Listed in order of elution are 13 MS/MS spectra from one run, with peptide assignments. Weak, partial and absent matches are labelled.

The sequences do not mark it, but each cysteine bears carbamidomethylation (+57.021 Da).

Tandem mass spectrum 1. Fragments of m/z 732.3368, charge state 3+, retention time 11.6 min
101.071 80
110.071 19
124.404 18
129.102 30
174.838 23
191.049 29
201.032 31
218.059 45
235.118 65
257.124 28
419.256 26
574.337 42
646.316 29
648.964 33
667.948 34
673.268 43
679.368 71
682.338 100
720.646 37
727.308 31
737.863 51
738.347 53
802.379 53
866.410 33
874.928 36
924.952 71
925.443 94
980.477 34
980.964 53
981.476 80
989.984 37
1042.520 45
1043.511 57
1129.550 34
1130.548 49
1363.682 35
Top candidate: GCQTQ[Deamidated]QQPHSPQNESRPSK, very weak; else GCQTQQQ[Deamidated]PHSPQNESRPSK, very weak; else GCQTQQ[Deamidated]QPHSPQNESRPSK, very weak
Neutral mass: 2193.989 Da
Annotated peaks (first sequence): [(101.071, "imm(Q)"), (110.071, "imm(H)"), (129.102, "y1-18"), (218.059, "b2"), (574.337, "y5"), (682.338, "y12^2+"), (737.863, "y13-17^2+"), (866.410, "y15-17^2+"), (874.928, "y15^2+"), (925.443, "y16^2+"), (980.477, "y17-18^2+"), (980.964, "y17-17^2+"), (1042.520, "y9"), (1129.550, "y10"), (1363.682, "y12")]

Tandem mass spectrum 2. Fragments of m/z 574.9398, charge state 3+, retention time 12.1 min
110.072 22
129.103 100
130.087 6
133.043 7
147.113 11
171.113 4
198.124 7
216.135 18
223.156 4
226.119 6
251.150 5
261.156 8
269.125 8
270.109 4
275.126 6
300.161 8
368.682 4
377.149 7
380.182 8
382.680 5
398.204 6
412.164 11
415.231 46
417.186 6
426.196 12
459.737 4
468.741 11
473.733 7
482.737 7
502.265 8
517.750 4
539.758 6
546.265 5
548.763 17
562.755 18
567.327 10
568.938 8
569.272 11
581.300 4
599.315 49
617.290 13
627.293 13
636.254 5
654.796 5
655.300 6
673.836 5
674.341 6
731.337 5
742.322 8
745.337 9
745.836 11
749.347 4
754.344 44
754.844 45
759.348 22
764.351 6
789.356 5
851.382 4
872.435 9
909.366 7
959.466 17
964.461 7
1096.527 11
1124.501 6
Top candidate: SKCLHHSICPSPGNK at M+1, strong
Mods: only the fixed ones; Elemental formula: C71H116N24O22S2; Bonds covered: 12 of 14; Neutral mass: 1721.798 Da (M+1 peak)
Annotated peaks: [(110.072, "imm(H)"), (129.103, "y1-18"), (130.087, "y1-17"), (133.043, "imm(C(cam))"), (147.113, "y1"), (198.124, "b2-18"), (216.135, "b2"), (223.156, "int(LH-28)"), (251.150, "int(LH)"), (261.156, "y2"), (269.125, "int(PGN)"), (275.126, "int(HH)"), (300.161, "y6^2+"), (380.182, "y7^2+"), (398.204, "y4-17"), (415.231, "y4"), (417.186, "b7-17^2+"), (473.733, "b8-17^2+"), (502.265, "y5"), (539.758, "y10-18^2+"), (548.763, "y10^2+"), (568.938, "precursor-17^3+"), (569.272, "precursor-17^3+ M+1"), (581.300, "y6-18"), (599.315, "y6"), (617.290, "y11^2+"), (673.836, "y12^2+"), (674.341, "y12^2+ M+1"), (731.337, "b13^2+"), (742.322, "y7-17"), (745.337, "y13-17^2+"), (745.836, "y13-17^2+ M+1"), (759.348, "y7"), (872.435, "y8"), (959.466, "y9"), (1096.527, "y10")]

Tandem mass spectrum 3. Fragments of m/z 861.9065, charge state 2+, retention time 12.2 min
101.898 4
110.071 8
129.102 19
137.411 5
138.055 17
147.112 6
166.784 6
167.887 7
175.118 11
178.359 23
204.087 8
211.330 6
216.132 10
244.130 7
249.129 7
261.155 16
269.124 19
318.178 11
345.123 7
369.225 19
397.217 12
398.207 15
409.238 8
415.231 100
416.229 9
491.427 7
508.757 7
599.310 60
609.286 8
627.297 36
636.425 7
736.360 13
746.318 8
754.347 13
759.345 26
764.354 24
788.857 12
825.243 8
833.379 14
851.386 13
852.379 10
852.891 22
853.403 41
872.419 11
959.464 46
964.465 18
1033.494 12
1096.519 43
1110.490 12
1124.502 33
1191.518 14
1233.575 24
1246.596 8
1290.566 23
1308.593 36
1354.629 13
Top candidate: SKCLHHSICPSPGNK at M+1, strong
Mods: only the fixed ones; Elemental formula: C71H116N24O22S2; Bonds covered: 11 of 14; Neutral mass: 1721.798 Da (M+1 peak)
Annotated peaks: [(110.071, "imm(H)"), (129.102, "y1-18"), (147.112, "y1"), (216.132, "b2"), (244.130, "y2-17"), (261.155, "y2"), (269.124, "int(PGN)"), (318.178, "y3"), (345.123, "int(CPS)"), (397.217, "y4-18"), (398.207, "y4-17"), (415.231, "y4"), (599.310, "y6"), (609.286, "b5-17"), (759.345, "y7"), (833.379, "b7-17"), (852.891, "precursor-17^2+"), (872.419, "y8"), (959.464, "y9"), (1096.519, "y10"), (1233.575, "y11"), (1290.566, "b11-17")]

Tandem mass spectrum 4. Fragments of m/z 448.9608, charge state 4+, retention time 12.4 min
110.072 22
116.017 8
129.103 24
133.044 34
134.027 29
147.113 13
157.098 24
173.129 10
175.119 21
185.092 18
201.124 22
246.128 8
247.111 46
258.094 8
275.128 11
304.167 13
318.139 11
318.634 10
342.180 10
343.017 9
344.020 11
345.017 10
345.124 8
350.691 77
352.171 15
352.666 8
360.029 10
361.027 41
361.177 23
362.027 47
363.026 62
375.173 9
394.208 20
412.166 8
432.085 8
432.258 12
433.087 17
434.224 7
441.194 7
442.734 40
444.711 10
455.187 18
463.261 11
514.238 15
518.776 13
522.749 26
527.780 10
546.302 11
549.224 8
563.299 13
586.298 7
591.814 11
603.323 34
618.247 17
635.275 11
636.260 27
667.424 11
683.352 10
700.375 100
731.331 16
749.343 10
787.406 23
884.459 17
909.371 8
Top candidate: CLHHSICPSPGNKER at M+1, strong
Mods: only the fixed ones; Elemental formula: C73H118N26O23S2; Bonds covered: 9 of 14; Neutral mass: 1791.814 Da (M+1 peak)
Annotated peaks: [(110.072, "imm(H)"), (133.044, "a1"), (157.098, "int(PS-28)"), (173.129, "int(SI-28)"), (175.119, "y1"), (185.092, "int(PS)"), (201.124, "int(SI)"), (246.128, "a2"), (275.128, "int(HH)"), (318.139, "b5^2+"), (342.180, "y6-17^2+"), (345.124, "int(CPS)"), (350.691, "y6^2+"), (394.208, "y7^2+"), (432.258, "y3"), (434.224, "y8-17^2+"), (442.734, "y8^2+"), (514.238, "y9-17^2+"), (522.749, "y9^2+"), (546.302, "y4"), (586.298, "y5-17"), (603.323, "y5"), (635.275, "b5"), (683.352, "y6-17"), (700.375, "y6"), (787.406, "y7"), (884.459, "y8")]

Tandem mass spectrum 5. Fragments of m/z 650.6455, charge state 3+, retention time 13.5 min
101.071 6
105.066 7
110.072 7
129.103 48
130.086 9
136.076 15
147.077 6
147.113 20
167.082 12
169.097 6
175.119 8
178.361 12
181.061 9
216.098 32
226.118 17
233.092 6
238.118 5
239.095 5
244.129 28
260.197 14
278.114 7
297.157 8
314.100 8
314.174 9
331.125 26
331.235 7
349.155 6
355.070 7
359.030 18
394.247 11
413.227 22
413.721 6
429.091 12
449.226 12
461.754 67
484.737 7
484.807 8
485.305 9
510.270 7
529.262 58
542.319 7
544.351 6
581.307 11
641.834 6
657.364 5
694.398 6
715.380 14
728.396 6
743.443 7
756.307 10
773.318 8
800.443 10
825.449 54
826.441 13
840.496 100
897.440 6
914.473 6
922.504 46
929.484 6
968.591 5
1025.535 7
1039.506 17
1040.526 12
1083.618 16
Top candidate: NTNNNQSPSAPPAKPPSTQ, strong
Mods: none; Elemental formula: C80H128N26O31; Bonds covered: 8 of 18; Neutral mass: 1948.915 Da; Termini: one end was not made by the enzyme
Annotated peaks: [(101.071, "imm(Q)"), (147.077, "y1"), (216.098, "b2"), (394.247, "int(PPAK)"), (413.227, "y8^2+"), (461.754, "y9^2+"), (529.262, "y5"), (657.364, "y6"), (728.396, "y7"), (773.318, "b7"), (825.449, "y8"), (922.504, "y9")]

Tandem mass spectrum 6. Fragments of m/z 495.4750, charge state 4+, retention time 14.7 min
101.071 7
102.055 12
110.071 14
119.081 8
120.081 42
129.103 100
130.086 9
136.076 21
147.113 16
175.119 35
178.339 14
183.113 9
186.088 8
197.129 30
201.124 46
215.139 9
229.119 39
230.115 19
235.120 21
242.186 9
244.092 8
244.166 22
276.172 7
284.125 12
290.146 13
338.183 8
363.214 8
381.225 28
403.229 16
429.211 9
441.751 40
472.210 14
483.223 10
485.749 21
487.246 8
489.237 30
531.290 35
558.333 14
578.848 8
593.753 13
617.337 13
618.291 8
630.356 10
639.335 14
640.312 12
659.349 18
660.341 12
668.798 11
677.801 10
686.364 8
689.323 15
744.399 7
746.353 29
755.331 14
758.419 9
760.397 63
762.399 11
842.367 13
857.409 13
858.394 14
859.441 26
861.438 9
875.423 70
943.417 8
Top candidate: FKPGESFGGETSN[Deamidated]SGDPHK, strong
Mods: deamidation on N13; Elemental formula: C85H123N23O32; Bonds covered: 8 of 18; Neutral mass: 1977.871 Da
Annotated peaks: [(102.055, "imm(E)"), (110.071, "imm(H)"), (120.081, "imm(F)"), (129.103, "y1-18"), (130.086, "y1-17"), (147.113, "y1"), (276.172, "b2"), (363.214, "y3-18"), (381.225, "y3"), (472.210, "y9^2+"), (593.753, "y12^2+"), (640.312, "y6"), (755.331, "y7"), (842.367, "y8"), (943.417, "y9")]

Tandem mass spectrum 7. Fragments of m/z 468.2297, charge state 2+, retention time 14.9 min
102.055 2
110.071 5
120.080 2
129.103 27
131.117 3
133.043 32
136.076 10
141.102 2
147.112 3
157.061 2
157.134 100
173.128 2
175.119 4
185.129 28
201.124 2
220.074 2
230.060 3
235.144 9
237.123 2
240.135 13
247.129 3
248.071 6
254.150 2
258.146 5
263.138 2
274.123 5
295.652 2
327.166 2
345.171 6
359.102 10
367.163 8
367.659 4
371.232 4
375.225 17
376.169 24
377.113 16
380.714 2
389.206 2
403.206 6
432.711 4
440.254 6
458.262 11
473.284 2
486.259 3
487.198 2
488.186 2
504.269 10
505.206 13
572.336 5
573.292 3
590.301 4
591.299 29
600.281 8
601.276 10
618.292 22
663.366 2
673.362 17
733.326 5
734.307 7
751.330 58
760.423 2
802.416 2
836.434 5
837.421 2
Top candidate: ALCSEKLD, very strong
Mods: only the fixed ones; Elemental formula: C38H66N10O15S; Bonds covered: 7 of 7; Neutral mass: 934.445 Da; Termini: one end was not made by the enzyme
Annotated peaks: [(102.055, "imm(E)"), (133.043, "imm(C(cam))"), (157.134, "a2"), (185.129, "b2"), (220.074, "int(CS-28)"), (230.060, "int(CS-18)"), (240.135, "int(EK-18)"), (247.129, "y2"), (248.071, "int(CS)"), (258.146, "int(EK)"), (274.123, "int(LC)"), (345.171, "b6^2+"), (359.102, "int(CSE-18)"), (367.163, "y6-18^2+"), (367.659, "y6-17^2+"), (371.232, "int(EKL)"), (375.225, "y3"), (376.169, "y6^2+"), (377.113, "int(CSE)"), (432.711, "y7^2+"), (458.262, "int(SEKL)"), (486.259, "y4-18"), (504.269, "y4"), (505.206, "int(CSEK)"), (573.292, "y5-18"), (591.299, "y5"), (733.326, "y6-18"), (734.307, "y6-17"), (751.330, "y6"), (802.416, "b7")]

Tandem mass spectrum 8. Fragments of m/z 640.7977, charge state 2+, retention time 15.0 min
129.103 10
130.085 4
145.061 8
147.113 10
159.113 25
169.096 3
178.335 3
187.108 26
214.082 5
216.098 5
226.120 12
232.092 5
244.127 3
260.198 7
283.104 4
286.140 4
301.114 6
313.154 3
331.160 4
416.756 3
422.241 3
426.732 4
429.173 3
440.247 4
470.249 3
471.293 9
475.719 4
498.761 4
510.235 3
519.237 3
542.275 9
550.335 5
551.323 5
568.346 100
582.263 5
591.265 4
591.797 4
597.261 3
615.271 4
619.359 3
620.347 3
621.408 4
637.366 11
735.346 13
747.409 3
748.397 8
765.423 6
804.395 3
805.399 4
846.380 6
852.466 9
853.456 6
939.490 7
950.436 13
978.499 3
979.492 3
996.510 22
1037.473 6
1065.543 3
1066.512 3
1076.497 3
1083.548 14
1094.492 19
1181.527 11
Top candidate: VSGSSQS[Phospho]PPNLK, very strong
Mods: phosphorylation on S7; Elemental formula: C50H86N15O22P; Bonds covered: 9 of 11; Neutral mass: 1279.581 Da
Annotated peaks: [(129.103, "y1-18"), (130.085, "y1-17"), (145.061, "int(SG)"), (147.113, "y1"), (159.113, "a2"), (169.096, "b2-18"), (187.108, "b2"), (214.082, "int(SGS-18)"), (216.098, "int(SQ)"), (226.120, "b3-18"), (232.092, "int(SGS)"), (244.127, "b3"), (260.198, "y2"), (313.154, "b4-18"), (331.160, "b4"), (422.241, "int(PPNL)"), (426.732, "y8-98^2+"), (470.249, "y9-98^2+"), (471.293, "y4"), (475.719, "y8^2+"), (498.761, "y10-98^2+"), (510.235, "y9-18^2+"), (519.237, "y9^2+"), (542.275, "y11-98^2+"), (551.323, "y5-17"), (568.346, "y5"), (582.263, "y11-18^2+"), (591.265, "y11^2+"), (615.271, "b7-98"), (637.366, "y6-98"), (735.346, "y6"), (765.423, "y7-98"), (846.380, "y7-17"), (852.466, "y8-98"), (939.490, "y9-98"), (950.436, "y8"), (996.510, "y10-98"), (1037.473, "y9"), (1083.548, "y11-98"), (1094.492, "y10"), (1181.527, "y11")]

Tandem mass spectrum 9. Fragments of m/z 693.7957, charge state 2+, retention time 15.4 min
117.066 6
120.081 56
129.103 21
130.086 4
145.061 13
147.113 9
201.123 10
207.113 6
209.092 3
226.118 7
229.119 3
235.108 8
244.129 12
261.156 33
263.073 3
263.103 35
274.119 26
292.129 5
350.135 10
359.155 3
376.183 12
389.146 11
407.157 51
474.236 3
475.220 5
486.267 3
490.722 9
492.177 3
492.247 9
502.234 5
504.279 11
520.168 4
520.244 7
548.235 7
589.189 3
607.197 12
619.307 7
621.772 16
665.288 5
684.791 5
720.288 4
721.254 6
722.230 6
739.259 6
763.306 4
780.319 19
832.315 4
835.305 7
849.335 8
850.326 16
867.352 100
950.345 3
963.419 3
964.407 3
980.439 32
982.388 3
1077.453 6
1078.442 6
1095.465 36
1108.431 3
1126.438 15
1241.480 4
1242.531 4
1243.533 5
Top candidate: unassigned
Neutral mass: 1385.577 Da

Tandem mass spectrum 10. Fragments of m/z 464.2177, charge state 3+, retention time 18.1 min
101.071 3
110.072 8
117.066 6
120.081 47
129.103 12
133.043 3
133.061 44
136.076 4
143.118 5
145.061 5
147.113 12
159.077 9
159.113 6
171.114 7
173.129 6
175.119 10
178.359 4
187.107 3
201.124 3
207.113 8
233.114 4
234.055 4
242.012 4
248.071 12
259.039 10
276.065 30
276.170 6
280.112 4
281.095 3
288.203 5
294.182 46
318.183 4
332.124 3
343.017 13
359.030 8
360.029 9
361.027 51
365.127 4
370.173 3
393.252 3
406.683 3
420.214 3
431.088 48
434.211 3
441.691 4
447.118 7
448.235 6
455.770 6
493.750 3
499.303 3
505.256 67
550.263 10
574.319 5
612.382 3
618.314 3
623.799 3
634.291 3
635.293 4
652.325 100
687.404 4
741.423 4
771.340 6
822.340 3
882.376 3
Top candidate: GSFSIQHTYHVD, moderate
Neutral mass: 1389.631 Da
Annotated peaks: [(101.071, "imm(Q)"), (110.072, "imm(H)"), (117.066, "a2"), (120.081, "imm(F)"), (136.076, "imm(Y)"), (145.061, "b2"), (233.114, "y2"), (370.173, "y3"), (441.691, "y7-17^2+"), (550.263, "y9^2+"), (623.799, "y10^2+"), (771.340, "y6"), (882.376, "y7-17")]

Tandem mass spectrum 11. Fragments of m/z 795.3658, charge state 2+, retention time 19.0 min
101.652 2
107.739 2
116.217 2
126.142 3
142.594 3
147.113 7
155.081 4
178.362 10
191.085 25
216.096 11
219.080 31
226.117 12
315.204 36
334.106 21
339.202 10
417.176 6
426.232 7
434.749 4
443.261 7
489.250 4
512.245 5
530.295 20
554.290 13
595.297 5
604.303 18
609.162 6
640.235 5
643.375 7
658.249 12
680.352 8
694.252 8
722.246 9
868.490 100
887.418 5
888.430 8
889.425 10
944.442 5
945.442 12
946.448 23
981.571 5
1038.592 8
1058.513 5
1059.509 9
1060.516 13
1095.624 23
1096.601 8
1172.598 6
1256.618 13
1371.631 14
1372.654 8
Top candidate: unknown
Neutral mass: 1588.717 Da

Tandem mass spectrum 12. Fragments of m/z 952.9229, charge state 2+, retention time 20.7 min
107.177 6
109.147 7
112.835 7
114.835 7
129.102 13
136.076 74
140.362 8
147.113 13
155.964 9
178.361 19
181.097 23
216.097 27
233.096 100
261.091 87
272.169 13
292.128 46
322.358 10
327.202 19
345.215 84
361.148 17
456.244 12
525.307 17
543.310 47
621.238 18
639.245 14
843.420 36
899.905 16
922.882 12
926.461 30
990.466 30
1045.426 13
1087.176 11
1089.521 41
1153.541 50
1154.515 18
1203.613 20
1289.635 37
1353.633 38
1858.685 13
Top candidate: CVYQ[Deamidated]SLYM[Oxidation]GNEPTPTK, strong
Mods: deamidation on Q4 and oxidation on M8; Elemental formula: C82H125N19O29S2; Bonds covered: 8 of 15; Neutral mass: 1903.831 Da
Annotated peaks: [(129.102, "y1-18"), (136.076, "imm(Y)"), (147.113, "y1"), (327.202, "y3-18"), (345.215, "y3"), (525.307, "y5-18"), (543.310, "y5"), (621.238, "b5-18"), (639.245, "b5"), (843.420, "y8"), (926.461, "y9-64"), (990.466, "y9"), (1089.521, "y10-64"), (1153.541, "y10"), (1289.635, "y12-64"), (1353.633, "y12")]

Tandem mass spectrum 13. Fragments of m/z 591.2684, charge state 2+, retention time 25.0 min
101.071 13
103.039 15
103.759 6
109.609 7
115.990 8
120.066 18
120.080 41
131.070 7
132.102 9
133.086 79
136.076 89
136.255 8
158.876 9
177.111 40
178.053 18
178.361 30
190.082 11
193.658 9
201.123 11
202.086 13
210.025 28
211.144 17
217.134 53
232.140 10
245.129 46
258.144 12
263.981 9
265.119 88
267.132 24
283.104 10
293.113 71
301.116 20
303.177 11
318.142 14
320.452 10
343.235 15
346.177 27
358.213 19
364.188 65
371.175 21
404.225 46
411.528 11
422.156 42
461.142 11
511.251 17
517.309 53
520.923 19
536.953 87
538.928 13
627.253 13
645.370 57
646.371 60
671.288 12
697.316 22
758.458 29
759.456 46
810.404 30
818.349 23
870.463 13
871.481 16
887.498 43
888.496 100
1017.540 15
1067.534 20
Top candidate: DGQCPLFPFT, strong
Mods: only the fixed ones; Elemental formula: C54H76N12O16S; Bonds covered: 6 of 9; Neutral mass: 1180.522 Da; Termini: one end was not made by the enzyme
Annotated peaks: [(101.071, "imm(Q)"), (120.066, "y1"), (120.080, "imm(F)"), (267.132, "y2"), (283.104, "b3-18"), (301.116, "b3"), (346.177, "y3-18"), (364.188, "y3"), (461.142, "b4"), (511.251, "y4"), (671.288, "b6"), (818.349, "b7")]

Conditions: The sample originates from Homo sapiens. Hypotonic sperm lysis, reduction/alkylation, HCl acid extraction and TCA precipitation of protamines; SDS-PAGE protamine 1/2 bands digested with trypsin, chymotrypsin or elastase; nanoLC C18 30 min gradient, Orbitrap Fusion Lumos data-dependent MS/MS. Experimental condition: material: sperm; extract: acid-extracted protamines, gel bands of protamine 1 and 2. Peptides were produced with trypsin as the protease. Instrument for these spectra: Orbitrap Fusion Lumos.